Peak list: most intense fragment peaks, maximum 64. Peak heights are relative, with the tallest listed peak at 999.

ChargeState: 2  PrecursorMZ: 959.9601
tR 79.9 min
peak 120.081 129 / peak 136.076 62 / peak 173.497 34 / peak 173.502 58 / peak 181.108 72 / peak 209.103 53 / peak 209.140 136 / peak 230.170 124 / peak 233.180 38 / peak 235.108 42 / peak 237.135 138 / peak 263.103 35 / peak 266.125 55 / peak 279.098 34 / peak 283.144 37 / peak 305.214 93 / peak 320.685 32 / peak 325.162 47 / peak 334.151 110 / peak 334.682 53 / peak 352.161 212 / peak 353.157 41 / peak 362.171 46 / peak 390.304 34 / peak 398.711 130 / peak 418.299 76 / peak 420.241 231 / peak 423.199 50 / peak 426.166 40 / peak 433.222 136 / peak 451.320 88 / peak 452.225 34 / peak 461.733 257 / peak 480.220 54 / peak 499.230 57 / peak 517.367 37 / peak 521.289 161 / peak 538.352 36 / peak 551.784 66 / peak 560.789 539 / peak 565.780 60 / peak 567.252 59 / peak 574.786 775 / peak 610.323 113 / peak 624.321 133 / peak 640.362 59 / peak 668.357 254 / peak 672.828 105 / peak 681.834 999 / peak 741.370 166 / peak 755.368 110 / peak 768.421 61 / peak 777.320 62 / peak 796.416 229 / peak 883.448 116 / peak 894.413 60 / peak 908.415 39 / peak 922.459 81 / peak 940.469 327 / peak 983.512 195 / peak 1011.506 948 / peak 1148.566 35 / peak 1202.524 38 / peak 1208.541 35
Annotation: 908.415 y7+, 420.241 b1+ +[TMTpro]-D, 521.289 b2+ +T, 668.357 b3+ +F, 796.416 b4+ +Q, 883.448 b5+ +S, 940.469 b6+ +G, 1011.506 b7+ +A, 1148.566 b8+ +H, 574.786 b8++, 624.321 b9++ +V, 681.834 b10++ +D, 755.368 b11++ +F, 894.413 b13++ +YD, 922.459 b6-H2O+, 565.780 b8-H2O++, 672.828 b10-H2O++, 640.362 a3+, 768.421 a4+, 983.512 a7+, 181.108 int(AH-CO), 209.103 int(AH), 209.140 int(HV-CO), 235.108 int(DF-CO), 237.135 int(HV), 263.103 int(DF), 266.125 int(GAH), 279.098 int(YD), 352.161 int(HVD), 353.157 int(SGAH), 362.171 int(VDF), 423.199 int(AHVD), 426.166 int(DFY), 499.230 int(HVDF), 120.081 imm. F, 136.076 imm. Y, 305.214 tag ion
Best hit: [TMTpro]-DTFQSGAHVDFYDI
P(correct): 99%
Modified residues: a TMTpro tag on the N-terminus
Molecular formula: C81[13C]7H124N18[15N]2O28
Mass error: -0.7 ppm
Explained intensity: 72%
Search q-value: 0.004
Measured neutral mass: 1917.906 Da
Order taken from the database: Y12-D13

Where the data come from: Species sampled: Rattus norvegicus. Sample details: material: whole brain. Proteins were cut into peptides with trypsin. The instrument was Orbitrap Fusion, and the fragmentation method was HCD.